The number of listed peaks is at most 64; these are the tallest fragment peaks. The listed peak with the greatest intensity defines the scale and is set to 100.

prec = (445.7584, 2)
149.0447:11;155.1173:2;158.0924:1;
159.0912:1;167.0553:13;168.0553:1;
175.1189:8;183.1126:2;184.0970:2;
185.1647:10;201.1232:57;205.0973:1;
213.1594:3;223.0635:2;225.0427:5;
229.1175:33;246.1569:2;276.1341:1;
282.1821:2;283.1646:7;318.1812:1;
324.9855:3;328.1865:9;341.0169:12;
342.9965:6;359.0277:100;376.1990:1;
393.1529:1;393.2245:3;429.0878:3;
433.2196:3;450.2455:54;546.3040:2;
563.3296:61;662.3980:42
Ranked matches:
1. N[+0.9840]LVIGFAR - 98%
Elemental formula: C41H67N11O11
Backbone bonds with an ion: 6 of 7
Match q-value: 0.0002
Measured neutral mass: 889.502 Da
Order not fixed by the main ion series: N1-L2
Explained peaks: 563.3296 is y5+ | 201.1232 is a2+ | 450.2455 is y4+ | 662.3980 is y6+ | 229.1175 is b2+ | 185.1647 is LV-CO internal | 328.1865 is b3+ | 175.1189 is y1+ | 433.2196 is y4-NH3+ | 393.2245 is y3+ | 213.1594 is LV internal | 546.3040 is y5-NH3+ | 246.1569 is y2+ | 158.0924 is y1-NH3+ | 376.1990 is y3-NH3+ | 276.1341 is GFA internal | 205.0973 is GF internal | 318.1812 is IGF internal

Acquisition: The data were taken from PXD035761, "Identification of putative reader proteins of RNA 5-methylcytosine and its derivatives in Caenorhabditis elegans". The sample was taken from Caenorhabditis elegans. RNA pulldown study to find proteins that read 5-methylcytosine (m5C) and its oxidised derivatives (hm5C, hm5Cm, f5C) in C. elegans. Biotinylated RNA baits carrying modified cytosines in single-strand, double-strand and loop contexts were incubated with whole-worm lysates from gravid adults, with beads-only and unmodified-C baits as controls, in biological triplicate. The sample: material: whole worm lysate, RNA bait pulldown; time: gravid adult; medium: NGM plates with E. coli HB101. Digestion: trypsin. The measurements were made on Q Exactive. Fragments with a clear isotope pattern were recalculated as singly charged ions.